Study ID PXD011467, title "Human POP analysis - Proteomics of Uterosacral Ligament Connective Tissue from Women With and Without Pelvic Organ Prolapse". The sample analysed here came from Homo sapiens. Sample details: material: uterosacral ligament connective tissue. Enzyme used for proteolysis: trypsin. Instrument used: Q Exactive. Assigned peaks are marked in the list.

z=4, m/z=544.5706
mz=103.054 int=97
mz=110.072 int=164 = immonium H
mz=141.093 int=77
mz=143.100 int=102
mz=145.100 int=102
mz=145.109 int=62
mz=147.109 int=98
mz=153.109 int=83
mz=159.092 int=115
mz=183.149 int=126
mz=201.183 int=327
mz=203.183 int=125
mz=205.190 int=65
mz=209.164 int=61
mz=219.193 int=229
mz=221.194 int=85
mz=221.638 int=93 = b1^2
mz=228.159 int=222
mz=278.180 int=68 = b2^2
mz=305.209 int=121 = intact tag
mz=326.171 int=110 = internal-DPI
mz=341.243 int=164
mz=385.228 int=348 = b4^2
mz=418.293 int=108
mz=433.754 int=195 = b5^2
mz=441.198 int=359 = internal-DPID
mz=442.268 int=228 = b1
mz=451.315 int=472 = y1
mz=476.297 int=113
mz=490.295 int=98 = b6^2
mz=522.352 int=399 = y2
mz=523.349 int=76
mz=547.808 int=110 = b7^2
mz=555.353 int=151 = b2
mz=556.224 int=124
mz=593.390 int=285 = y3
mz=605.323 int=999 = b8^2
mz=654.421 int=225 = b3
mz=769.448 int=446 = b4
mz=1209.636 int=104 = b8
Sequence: [+304.2054]-HLVDPIDDLFLAAK[+304.2054] - confident, 99%
Modified residues: an iTRAQ 8-plex tag on the N-terminus and an iTRAQ 8-plex tag on K14
Chemical formula: C87[13C]14H163N23[15N]2O27
Monoisotopic mass: 2174.2561 Da
Error: -1.3 ppm
Matched intensity: 66%
Neutral mass: 2174.253 Da
Residues the ladder does not order: L9-L11